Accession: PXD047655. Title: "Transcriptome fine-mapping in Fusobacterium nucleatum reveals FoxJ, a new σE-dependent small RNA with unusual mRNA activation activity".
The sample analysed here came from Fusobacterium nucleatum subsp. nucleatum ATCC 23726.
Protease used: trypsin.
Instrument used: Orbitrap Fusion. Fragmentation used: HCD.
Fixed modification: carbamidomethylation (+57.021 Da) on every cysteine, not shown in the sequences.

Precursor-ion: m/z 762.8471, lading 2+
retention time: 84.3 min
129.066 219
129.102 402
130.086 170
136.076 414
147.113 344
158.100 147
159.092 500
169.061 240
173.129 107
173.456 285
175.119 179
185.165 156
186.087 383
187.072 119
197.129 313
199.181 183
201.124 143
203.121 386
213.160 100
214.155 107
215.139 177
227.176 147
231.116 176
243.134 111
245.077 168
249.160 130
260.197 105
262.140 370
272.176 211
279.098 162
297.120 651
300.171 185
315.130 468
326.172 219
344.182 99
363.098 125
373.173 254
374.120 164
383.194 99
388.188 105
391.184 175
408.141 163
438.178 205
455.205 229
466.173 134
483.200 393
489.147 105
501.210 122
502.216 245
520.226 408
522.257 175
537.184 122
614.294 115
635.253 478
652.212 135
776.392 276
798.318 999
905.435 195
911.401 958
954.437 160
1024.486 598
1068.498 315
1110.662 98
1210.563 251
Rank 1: EGQWLIYDEEDK
Est. probability: 0.99
Modifications: none
Calculated monoisotopic mass: 1523.6780 Da
Bond coverage: 10 of 11
Protein: MORN repeat protein (HMPREF0397_1065, D5RCY0)
Identified fragments:
  147.113 y1
  262.140 y2
  391.184 y3
  520.226 y4
  635.253 y5
  798.318 y6
  911.401 y7
  1024.486 y8
  1210.563 y9
  187.072 b2
  315.130 b3
  501.210 b4
  614.294 b5
  129.102 y1-H2O
  130.086 y1-NH3
  373.173 y3-H2O
  502.216 y4-H2O
  169.061 b2-H2O
  297.120 b3-H2O
  483.200 b4-H2O
  186.087 int(GQ)
  199.181 int(LI-CO)
  227.176 int(LI)
  245.077 int(DE)
  272.176 int(WL-CO)
  279.098 int(YD)
  300.171 int(WL)
  374.120 int(DEE)
  408.141 int(YDE)
  489.147 int(DEED)
  537.184 int(YDEE)
  136.076 Y immonium
  159.092 W immonium